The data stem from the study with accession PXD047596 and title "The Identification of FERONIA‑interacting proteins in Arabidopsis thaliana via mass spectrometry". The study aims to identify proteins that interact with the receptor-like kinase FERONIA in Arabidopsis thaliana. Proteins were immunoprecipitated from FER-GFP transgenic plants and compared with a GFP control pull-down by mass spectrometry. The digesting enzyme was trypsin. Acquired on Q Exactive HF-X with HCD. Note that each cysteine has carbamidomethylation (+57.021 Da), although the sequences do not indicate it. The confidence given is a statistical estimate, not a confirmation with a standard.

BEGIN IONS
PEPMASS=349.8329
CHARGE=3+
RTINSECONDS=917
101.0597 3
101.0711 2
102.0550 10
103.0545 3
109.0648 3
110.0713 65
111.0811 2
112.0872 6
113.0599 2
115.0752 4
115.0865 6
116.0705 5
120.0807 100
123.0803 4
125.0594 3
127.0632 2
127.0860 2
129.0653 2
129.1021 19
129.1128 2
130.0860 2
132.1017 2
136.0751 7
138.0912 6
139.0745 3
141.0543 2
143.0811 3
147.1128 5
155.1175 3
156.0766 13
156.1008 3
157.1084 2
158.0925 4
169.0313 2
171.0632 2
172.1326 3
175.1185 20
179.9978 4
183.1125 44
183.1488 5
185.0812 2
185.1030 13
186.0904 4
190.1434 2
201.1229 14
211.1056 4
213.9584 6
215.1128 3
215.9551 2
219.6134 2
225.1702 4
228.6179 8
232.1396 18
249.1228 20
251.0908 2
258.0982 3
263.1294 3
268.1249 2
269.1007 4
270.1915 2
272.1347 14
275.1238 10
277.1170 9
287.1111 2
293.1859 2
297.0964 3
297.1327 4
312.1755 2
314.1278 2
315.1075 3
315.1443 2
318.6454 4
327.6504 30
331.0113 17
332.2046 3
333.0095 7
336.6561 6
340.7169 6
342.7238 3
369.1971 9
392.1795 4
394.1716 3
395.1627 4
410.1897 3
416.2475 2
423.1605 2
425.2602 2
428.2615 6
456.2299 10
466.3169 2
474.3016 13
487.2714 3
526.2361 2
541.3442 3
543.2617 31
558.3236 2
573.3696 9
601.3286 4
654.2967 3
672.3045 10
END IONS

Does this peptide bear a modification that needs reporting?
No reportable modification.

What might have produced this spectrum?
EVFESSHGR
Match confidence: 0.99

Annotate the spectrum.
175.1185	y1
232.1396	y2
369.1971	y3
185.1030	y3++
456.2299	y4
228.6179	y4++
543.2617	y5
272.1347	y5++
672.3045	y6
336.6561	y6++
410.1897	y7++
157.1084	y1-H2O
158.0925	y1-NH3
215.1128	y2-NH3
219.6134	y4-H2O++
526.2361	y5-NH3
263.1294	y5-H2O++
654.2967	y6-H2O
327.6504	y6-H2O++
211.1056	b2-H2O
102.0550	a1
201.1229	a2
249.1228	int. FE-CO
277.1170	int. FE
110.0713	immonium H
112.0872	immonium R-NH3
120.0807	immonium F
129.1128	immonium R

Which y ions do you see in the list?
y1, y2, y3, y4, y5, y6 and y7.

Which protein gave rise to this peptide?
D-3-phosphoglycerate dehydrogenase 1, chloroplastic (PGDH1, O49485), residues 116 to 124.